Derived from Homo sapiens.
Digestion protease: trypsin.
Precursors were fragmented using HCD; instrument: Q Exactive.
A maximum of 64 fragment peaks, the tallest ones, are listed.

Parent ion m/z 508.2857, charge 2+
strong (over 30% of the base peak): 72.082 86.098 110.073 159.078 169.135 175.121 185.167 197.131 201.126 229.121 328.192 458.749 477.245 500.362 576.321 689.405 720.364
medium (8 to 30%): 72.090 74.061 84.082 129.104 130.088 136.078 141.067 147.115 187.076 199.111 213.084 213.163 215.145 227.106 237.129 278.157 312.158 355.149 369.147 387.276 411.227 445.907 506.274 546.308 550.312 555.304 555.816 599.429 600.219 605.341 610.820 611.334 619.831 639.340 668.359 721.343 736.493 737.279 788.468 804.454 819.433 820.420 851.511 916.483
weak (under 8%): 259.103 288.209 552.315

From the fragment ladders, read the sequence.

The precursor, m/z 508.2857 with charge state 2+, has neutral mass 1014.557 Da.

From the C-terminus, the y series, with water plus one proton (19.018) as its origin:
y1 147.115: +128.097 = K
y2 278.157: +131.042 = M
y4 506.274: +228.117 = maybe D + L/I, or E + V; order not shown
y5 605.341: +99.067 = V
y6 720.364: +115.023 = D
y7 819.433: +99.069 = V
y8 916.483: +97.050 = P
Last y ion to MH+: 99.08 = V

With a proton (1.007) as the starting point, the b ladder from the N-terminus reads:
b2 197.131: +196.124 = maybe P + V; order not shown
b4 411.227: +214.096 = maybe D + V; order not shown

What the steps support is VPVDV[gap 228.117]MK; they leave the rest open.

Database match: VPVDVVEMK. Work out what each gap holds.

228.117 Da is VE, whose residues add up to 228.111.
Its calculated mass is 1014.542 Da, and the precursor gives 1014.557.

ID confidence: near certain, 99%
Ions assigned: V immonium 72.082, K-NH3 immonium 84.082, y1-H2O 129.104, y1-NH3 130.088, y1 147.115, a2 169.135, b2 197.131, y2 278.157, internal-PVD 312.158, internal-VVE 328.192, b4 411.227, y8^2 458.749, y4 506.274, y5 605.341, internal-PVDVVE 639.340, y6 720.364, y7 819.433, y8 916.483